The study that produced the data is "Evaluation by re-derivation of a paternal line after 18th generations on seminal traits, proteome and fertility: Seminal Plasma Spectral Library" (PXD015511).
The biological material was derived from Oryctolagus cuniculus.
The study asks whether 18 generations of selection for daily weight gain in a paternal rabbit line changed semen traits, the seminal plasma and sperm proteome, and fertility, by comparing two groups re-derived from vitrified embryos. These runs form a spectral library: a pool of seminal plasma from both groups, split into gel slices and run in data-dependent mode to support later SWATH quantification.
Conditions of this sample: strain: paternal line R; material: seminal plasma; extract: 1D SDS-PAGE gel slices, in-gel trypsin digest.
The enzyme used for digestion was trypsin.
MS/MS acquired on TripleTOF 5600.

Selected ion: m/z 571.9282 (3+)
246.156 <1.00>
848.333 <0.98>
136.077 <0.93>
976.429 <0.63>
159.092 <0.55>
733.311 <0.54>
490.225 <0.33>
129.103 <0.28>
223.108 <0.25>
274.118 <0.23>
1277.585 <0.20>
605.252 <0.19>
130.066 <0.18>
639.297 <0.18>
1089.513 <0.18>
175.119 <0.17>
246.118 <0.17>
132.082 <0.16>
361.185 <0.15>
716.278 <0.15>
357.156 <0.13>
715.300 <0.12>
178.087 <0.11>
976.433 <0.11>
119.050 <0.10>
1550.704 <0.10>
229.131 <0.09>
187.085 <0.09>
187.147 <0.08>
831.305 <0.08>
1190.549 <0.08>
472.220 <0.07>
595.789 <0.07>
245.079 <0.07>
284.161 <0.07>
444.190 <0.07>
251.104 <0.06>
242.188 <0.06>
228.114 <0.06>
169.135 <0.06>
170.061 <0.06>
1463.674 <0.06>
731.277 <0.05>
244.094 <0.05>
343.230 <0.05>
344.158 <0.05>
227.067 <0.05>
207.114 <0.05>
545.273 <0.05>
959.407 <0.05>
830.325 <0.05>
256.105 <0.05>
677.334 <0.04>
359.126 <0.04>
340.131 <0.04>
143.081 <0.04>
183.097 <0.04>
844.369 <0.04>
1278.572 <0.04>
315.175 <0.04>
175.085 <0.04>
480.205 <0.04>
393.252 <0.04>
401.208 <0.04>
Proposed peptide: YSWSTLKDQDEDAR [0.99]
Chemical formula: C73H108N20O28
Theoretical neutral mass: 1712.7642 Da
Precursor error: -0.8 ppm
Cleavages seen: 13 of 13
From protein: aldehyde oxidase (AOX1, A0A5F9DKC9)
Observed mass: 1712.763 Da
Residues the ladder does not order: none
Annotation: {"y1": 175.119, "y2": 246.156, "y3": 361.185, "y4": 490.225, "y5": 605.252, "y6": 733.311, "y7": 848.333, "y8": 976.433, "y9": 1089.513, "y10": 1190.549, "y10²⁺": 595.789, "y11": 1277.585, "y11²⁺": 639.297, "y12": 1463.674, "y13": 1550.704, "b2": 251.104, "y2-NH3": 229.131, "y3-NH3": 344.158, "y4-H2O": 472.220, "y6-H2O": 715.300, "y6-NH3": 716.278, "y7-H2O": 830.325, "y7-NH3": 831.305, "y8-NH3": 959.407, "y8-NH3²⁺": 480.205, "a2": 223.108, "int(DE-H2O)": 227.067, "int(LK)": 242.188, "int(DQ)": 244.094, "int(DE)": 245.079, "int(SW)": 274.118, "imm(Y)": 136.077, "imm(W)": 159.092}